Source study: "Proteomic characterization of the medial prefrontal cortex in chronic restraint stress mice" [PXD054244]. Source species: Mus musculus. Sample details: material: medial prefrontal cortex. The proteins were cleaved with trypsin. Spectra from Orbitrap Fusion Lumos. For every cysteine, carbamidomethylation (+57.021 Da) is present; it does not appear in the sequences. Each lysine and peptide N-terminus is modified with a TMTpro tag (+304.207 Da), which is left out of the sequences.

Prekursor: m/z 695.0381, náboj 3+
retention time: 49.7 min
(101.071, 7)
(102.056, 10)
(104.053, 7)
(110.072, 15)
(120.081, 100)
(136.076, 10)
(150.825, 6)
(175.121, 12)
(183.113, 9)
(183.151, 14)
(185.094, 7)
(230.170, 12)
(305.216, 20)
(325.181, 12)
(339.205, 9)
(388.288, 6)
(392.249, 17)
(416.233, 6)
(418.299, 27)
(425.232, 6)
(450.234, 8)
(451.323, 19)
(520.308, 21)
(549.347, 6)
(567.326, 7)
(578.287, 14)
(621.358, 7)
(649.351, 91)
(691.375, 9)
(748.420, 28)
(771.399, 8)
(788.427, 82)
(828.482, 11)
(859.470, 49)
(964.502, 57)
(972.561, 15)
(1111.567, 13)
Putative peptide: SQEVTDFLAPLQTSSR - firm
PTMs: only the fixed ones
Theoretical neutral mass: 2082.0918 Da
Intensity explained: 76%
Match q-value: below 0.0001
Residues whose order the peaks leave open: T5-D6, T13-S15
Annotation: 120.081 -> imm F, 649.351 -> b(3), 788.427 -> y(7), 964.502 -> b(6), 859.470 -> y(8), 748.420 -> b(4), 520.308 -> b(2), 305.216 -> whole tag, 392.249 -> b(1), 972.561 -> y(9), 578.287 -> y(5), 1111.567 -> b(7), 175.121 -> y(1), 102.056 -> imm E, 691.375 -> y(6), 339.205 -> internal-PLQ, 771.399 -> y(7)-NH3, 450.234 -> y(4), 101.071 -> imm Q, 621.358 -> a(3)